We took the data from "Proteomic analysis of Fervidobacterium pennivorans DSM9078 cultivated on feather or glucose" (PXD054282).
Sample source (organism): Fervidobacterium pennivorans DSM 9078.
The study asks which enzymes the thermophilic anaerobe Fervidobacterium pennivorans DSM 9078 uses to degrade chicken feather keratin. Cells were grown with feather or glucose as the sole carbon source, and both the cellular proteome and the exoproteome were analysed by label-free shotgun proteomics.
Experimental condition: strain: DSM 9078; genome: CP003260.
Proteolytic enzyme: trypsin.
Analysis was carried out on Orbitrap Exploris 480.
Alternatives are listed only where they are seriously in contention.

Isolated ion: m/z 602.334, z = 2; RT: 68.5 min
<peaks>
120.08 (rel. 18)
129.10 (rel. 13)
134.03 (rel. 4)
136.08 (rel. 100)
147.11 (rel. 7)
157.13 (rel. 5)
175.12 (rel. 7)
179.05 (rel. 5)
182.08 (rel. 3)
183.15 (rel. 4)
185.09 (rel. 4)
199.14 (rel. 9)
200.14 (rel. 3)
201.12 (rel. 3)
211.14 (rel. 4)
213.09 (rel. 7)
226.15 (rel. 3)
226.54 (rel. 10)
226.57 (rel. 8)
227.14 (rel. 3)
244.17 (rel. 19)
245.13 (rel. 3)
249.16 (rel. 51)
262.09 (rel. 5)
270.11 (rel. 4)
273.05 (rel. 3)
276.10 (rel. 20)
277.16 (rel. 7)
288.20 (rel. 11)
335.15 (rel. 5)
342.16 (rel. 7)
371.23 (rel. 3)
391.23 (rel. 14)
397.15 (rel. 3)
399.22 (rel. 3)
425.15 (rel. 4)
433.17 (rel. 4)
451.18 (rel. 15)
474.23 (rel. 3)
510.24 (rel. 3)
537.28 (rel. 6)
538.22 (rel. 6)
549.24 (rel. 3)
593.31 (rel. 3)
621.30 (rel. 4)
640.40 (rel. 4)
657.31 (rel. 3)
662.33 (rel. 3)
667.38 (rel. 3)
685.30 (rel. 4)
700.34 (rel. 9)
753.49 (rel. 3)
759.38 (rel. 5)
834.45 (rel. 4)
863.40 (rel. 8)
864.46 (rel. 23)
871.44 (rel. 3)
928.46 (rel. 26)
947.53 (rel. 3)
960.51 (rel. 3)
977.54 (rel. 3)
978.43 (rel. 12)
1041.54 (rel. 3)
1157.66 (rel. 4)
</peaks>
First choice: IKEIVGIPDGY, uncertain; or IKELVGIPDGY, outside chance
Precursor neutral mass: 1202.653 Da
Identified fragments for the leading candidate: immonium Y = 136.08; y4 = 451.18; y10-NH3++ = 537.28; y4-H2O = 433.17; PDG internal = 270.11; b6 = 640.40; y1 = 182.08; EIVG internal = 399.22; b7 = 753.49; b3 = 371.23